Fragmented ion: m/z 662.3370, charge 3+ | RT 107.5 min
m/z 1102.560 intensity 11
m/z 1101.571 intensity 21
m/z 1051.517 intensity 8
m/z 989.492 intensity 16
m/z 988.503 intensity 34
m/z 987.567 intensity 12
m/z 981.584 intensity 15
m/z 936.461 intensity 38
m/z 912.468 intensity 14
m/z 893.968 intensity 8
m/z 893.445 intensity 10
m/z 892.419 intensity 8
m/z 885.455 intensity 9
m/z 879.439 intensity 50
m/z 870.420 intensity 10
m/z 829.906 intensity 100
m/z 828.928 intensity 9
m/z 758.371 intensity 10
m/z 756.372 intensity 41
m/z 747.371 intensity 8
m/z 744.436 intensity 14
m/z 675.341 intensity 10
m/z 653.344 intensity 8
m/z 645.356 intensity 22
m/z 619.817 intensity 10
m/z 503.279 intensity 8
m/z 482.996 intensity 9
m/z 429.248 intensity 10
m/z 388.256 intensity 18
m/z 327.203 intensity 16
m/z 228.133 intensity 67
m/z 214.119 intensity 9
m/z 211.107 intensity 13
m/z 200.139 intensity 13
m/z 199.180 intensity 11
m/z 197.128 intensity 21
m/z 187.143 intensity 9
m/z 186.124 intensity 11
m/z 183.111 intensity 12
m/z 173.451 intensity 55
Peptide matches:
1. INVFGESHIDEVAADAGIK [secure, 99%]
Modifications: none
Formula: C87H137N23O30
Precursor mass error: -0.5 ppm
Intensity explained: 65%
Backbone bonds with an ion: 11 of 18
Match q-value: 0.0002
Source protein: Iron-sulfur cluster carrier protein (CLOSTASPAR_04198, C0D4K4)
Precursor neutral mass: 1983.989 Da
Residues whose order the peaks leave open: G5-S7, D10-E11, A16-K19
Peak identities: 186.124: int NV-CO, 200.139: a2, 211.107: b2-NH3, 214.119: int NV, 228.133: b2, 327.203: b3, 388.256: y4, 503.279: y5, 619.817: y12 2+, 645.356: y7, 744.436: y8, 747.371: b7, 756.372: y15 2+, 829.906: y16 2+, 870.420: y17-H2O 2+, 879.439: y17 2+, 936.461: y18 2+, 988.503: y10, 1101.571: y11

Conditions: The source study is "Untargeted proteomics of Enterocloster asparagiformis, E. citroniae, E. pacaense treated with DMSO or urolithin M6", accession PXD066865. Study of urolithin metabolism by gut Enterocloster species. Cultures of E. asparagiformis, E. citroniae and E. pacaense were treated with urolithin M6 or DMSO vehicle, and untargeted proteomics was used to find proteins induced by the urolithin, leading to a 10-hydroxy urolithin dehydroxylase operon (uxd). Sample conditions: material: cell lysate; treatment: vehicle (DMSO); time: 4 h. The enzyme used for digestion was trypsin. Measured on Orbitrap Fusion.